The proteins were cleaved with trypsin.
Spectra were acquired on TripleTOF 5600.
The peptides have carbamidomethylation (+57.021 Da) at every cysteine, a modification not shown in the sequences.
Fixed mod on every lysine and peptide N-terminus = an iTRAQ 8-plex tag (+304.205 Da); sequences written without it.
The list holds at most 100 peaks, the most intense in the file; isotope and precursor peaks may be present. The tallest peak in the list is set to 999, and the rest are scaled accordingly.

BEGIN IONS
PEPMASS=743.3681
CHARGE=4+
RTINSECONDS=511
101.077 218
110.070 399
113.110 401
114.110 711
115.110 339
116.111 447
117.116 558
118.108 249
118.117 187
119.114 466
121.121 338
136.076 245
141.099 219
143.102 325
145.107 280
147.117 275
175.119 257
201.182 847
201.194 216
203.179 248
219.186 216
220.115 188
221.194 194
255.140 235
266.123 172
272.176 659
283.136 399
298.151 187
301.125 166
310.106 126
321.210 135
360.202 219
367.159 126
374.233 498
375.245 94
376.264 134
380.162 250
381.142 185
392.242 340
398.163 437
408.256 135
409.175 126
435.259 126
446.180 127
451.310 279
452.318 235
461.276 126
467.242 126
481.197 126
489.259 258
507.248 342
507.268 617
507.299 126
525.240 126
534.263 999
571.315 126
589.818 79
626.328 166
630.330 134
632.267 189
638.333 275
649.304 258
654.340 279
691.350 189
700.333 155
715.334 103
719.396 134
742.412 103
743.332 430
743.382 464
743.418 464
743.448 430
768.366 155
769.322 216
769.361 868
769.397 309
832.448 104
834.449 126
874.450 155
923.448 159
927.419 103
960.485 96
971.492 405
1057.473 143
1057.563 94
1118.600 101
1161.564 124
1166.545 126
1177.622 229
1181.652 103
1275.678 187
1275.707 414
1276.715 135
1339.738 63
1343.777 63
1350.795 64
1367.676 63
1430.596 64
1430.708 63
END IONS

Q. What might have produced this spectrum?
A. SDFDPGQDTYQHPPKDSSGQR
Confidence: high, 99%

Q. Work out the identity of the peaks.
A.
  175.119 y1
  360.202 y3
  534.263 y5
  589.818 y8++
  1275.707 y9
  960.485 y14++
  392.242 b1
  507.268 b2
  654.340 b3
  769.361 b4
  923.448 b6
  1166.545 b8
  1161.564 b15++
  632.267 y6-NH3
  489.259 b2-H2O
  110.070 Imm-H
  136.076 Imm-Y
  113.110 tag reporter
  114.110 tag reporter
  115.110 tag reporter
  116.111 tag reporter
  117.116 tag reporter
  118.108 tag reporter
  118.117 tag reporter
  119.114 tag reporter
  121.121 tag reporter
  1276.715 y9 13C